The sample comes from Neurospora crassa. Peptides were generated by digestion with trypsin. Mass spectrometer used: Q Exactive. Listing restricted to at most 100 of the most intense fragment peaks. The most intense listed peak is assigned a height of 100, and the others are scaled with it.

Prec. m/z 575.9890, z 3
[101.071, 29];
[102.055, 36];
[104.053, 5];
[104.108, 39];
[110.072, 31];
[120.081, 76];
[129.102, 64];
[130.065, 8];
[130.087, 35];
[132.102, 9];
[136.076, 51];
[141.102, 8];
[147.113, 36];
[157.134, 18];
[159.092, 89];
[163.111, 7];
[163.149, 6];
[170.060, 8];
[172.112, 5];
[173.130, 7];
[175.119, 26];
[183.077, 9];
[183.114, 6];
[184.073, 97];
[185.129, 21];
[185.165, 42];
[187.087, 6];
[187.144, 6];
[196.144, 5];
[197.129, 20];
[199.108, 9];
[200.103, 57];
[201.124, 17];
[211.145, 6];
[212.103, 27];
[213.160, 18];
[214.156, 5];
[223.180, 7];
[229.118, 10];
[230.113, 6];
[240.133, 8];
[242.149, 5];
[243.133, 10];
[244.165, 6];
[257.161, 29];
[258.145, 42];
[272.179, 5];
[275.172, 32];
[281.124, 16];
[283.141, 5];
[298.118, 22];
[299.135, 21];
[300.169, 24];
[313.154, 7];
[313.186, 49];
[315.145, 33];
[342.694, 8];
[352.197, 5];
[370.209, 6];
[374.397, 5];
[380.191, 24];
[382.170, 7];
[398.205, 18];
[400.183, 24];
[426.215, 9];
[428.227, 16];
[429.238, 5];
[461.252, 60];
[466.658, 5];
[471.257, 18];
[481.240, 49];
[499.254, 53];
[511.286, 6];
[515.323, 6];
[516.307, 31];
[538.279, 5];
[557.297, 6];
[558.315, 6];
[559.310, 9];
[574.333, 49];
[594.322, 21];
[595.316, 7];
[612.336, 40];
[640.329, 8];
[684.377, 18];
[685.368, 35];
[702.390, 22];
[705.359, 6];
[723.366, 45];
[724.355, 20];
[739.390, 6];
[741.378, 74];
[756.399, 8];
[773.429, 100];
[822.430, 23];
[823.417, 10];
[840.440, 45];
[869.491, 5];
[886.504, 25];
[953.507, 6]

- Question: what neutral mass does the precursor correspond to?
  The expression (m/z − 1.00728) × 3 evaluates to 1724.945 Da.

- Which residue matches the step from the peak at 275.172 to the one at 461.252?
  The gap comes to 186.080. The residue that fits is tryptophan (W), residue mass 186.079.

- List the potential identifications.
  {"TPNSVLEVIAQLWQK": "near certain, 99%"}

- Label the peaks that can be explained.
  147.113 y1
275.172 y2
461.252 y3
574.333 y4
702.390 y5
773.429 y6
886.504 y7
199.108 b2
313.154 b3
400.183 b4
499.254 b5
612.336 b6
741.378 b7
840.440 b8
129.102 y1-H2O
130.087 y1-NH3
257.161 y2-H2O
258.145 y2-NH3
685.368 y5-NH3
756.399 y6-NH3
869.491 y7-NH3
382.170 b4-H2O
481.240 b5-H2O
594.322 b6-H2O
595.316 b6-NH3
723.366 b7-H2O
724.355 b7-NH3
822.430 b8-H2O
823.417 b8-NH3
471.257 a5
157.134 internal-IA-CO
185.129 internal-IA
185.165 internal-VL-CO
200.103 internal-AQ
201.124 internal-EV-CO
212.103 internal-PN
213.160 internal-VL
214.156 internal-QL-CO
229.118 internal-EV
242.149 internal-QL
243.133 internal-LE
281.124 internal-PNS-H2O
299.135 internal-PNS
300.169 internal-LW
313.186 internal-IAQ
315.145 internal-WQ
398.205 internal-PNSV
428.227 internal-QLW
429.238 internal-SVLE
511.286 internal-PNSVL
640.329 internal-PNSVLE
101.071 imm(Q)
102.055 imm(E)
159.092 imm(W)

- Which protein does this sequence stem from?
  Mitochondrial fusion and transport protein Ugo1 (NCU07793, Q1K636), residues 203 to 217.

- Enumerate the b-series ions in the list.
  b2, b3, b4, b5, b6, b7 and b8.

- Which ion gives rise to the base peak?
  The peak at m/z 773.429 is y6: the last 6 residues (AQLWQK), charge 1+.

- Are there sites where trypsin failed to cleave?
  No site was missed.